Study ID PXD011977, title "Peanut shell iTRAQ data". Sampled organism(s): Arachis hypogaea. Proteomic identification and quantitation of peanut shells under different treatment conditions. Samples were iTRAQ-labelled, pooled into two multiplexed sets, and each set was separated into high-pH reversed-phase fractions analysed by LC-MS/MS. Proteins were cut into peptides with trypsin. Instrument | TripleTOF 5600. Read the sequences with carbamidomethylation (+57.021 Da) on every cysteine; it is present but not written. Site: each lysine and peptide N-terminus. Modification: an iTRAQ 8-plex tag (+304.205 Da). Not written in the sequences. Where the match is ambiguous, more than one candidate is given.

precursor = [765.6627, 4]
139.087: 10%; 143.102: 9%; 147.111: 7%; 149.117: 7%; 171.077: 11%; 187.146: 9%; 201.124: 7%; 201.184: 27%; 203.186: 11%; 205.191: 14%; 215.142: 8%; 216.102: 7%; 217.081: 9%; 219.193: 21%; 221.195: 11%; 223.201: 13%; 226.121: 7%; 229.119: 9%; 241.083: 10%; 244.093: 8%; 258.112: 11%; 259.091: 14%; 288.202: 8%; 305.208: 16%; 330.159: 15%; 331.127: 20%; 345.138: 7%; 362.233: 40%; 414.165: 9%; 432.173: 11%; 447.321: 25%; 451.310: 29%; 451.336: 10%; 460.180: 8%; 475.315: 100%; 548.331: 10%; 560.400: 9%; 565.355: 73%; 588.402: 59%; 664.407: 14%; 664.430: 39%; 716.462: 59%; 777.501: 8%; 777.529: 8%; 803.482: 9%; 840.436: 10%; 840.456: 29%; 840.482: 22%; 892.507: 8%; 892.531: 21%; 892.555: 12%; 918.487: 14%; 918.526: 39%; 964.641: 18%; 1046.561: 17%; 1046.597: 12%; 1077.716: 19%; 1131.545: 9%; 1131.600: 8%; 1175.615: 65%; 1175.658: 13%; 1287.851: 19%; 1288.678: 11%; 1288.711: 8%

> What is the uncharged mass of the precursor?
By the relation M = (m/z − 1.00728) × 4, M is 3058.622 Da.

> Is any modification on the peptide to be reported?
No, none to report.

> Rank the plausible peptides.
GLLQSDQELFSTSGADTIDIVNK
Conf.: 0.99
Other possibilities: none found

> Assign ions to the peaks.
451.31 -> y1, 565.36 -> y2, 664.43 -> y3, 777.50 -> y4, 892.53 -> y5, 362.23 -> b1, 475.32 -> b2, 588.40 -> b3, 716.46 -> b4, 803.48 -> b5, 918.53 -> b6, 1046.56 -> b7, 1175.62 -> b8, 1288.71 -> b9, 548.33 -> y2-NH3, 447.32 -> a2, 560.40 -> a3, 217.08 -> internal-DT, 244.09 -> internal-DQ, 345.14 -> internal-GADT

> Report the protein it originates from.
peroxidase (Ahy_A04g020868, A0A445DIV1), residues 268 to 290.

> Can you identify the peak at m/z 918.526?
At m/z 918.526: b6, corresponding to the first 6 residues (GLLQSD), charge 1+.

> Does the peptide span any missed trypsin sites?
Missed cleavages: none.